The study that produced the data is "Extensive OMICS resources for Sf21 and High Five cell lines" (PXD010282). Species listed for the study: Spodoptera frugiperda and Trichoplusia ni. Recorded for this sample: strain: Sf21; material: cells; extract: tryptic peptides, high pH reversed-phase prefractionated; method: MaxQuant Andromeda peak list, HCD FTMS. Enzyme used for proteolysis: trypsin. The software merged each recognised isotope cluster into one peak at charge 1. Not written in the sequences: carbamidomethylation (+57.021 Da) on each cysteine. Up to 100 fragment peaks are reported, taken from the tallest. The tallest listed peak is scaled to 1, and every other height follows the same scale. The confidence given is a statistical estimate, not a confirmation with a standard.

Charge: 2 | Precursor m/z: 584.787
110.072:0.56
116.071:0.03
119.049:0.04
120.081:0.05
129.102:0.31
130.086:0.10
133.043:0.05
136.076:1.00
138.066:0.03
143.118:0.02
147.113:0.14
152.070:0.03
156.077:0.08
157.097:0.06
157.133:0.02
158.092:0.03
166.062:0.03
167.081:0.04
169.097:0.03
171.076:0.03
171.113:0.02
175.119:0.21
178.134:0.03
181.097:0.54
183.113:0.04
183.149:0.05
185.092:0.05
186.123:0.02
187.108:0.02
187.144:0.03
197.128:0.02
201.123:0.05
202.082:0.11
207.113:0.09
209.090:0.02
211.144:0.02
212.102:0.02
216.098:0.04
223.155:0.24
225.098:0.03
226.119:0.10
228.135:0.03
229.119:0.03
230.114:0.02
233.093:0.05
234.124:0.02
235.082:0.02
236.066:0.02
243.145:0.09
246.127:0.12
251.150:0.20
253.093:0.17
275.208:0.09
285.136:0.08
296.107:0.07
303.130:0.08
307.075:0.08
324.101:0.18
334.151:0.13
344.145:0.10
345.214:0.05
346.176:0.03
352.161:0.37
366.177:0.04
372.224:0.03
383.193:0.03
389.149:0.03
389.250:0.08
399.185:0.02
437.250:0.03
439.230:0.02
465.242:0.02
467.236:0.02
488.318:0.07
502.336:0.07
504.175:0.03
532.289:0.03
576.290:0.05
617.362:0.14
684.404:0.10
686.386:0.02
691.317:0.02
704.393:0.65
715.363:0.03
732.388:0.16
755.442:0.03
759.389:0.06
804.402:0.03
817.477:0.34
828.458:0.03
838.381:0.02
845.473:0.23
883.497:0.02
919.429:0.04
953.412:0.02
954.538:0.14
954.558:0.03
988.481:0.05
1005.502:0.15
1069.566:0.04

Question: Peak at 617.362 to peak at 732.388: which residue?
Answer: The gap amounts to 115.026; the matching residue is aspartate (D) at residue mass 115.027.

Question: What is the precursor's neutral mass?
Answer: From (m/z − 1.00728) × 2 we get 1167.559 Da.

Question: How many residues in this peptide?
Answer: It contains 9 residues.

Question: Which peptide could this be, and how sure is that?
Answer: YCLDDINKK
Confidence: very high, 99%
Next best: n/a

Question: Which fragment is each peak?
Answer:
129.102 → y1-H2O
130.086 → y1-NH3
133.043 → imm C(cam)
136.076 → imm Y
147.113 → y1
275.208 → y2
296.107 → a2
324.101 → b2
344.145 → int. LDD
372.224 → y3-NH3
389.149 → int. CLD
389.250 → y3
502.336 → y4
504.175 → int. CLDD
617.362 → y5
715.363 → y6-NH3
732.388 → y6
845.473 → y7
988.481 → y8-NH3
1005.502 → y8

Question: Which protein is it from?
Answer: Ribonuclease H2 subunit B (LOC118262317, A0A9R0DUU5, Spodoptera frugiperda), residues 54 to 62.

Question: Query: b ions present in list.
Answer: b2.

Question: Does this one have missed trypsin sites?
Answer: Missed cleavages: 1; C-terminal to K8.

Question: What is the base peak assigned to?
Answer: m/z 136.076 is due to imm Y, that is, the immonium ion of tyrosine.